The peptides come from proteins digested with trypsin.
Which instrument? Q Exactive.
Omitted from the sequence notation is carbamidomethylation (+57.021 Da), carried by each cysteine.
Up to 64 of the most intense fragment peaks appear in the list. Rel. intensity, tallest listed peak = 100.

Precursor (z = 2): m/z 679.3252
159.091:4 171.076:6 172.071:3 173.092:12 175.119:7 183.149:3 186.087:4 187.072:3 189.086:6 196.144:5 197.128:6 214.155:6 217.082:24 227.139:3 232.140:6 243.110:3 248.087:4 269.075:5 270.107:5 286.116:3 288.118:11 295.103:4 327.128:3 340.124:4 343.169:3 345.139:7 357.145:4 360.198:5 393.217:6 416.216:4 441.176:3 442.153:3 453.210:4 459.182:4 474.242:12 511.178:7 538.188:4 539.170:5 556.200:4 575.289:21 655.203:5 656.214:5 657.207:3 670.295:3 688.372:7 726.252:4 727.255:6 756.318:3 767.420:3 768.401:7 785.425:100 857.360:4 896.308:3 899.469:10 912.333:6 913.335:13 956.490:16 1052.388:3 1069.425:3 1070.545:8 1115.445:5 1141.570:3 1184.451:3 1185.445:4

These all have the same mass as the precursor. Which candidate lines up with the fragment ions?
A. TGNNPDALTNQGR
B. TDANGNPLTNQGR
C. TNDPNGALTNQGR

Option B.

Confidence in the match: 99%
Peaks accounted for:
172.07 → int. NG
175.12 → y1
186.09 → int. AN
187.07 → int. DA
189.09 → a2
217.08 → b2
232.14 → y2
243.11 → int. NQ
270.11 → b3-H2O
286.12 → int. NGN
288.12 → b3
343.17 → y3-NH3
360.20 → y3
393.22 → y7++
441.18 → b5-H2O
442.15 → b5-NH3
459.18 → b5
474.24 → y4
556.20 → b6-NH3
575.29 → y5
688.37 → y6
767.42 → y7-H2O
768.40 → y7-NH3
785.43 → y7
899.47 → y8
956.49 → y9
1141.57 → y11
Probably co-isolated: QIEETTSDYDR, charge 2, m/z 678.80; its peaks: y3 453.21, y6 756.32, y7 857.36, y9 1115.45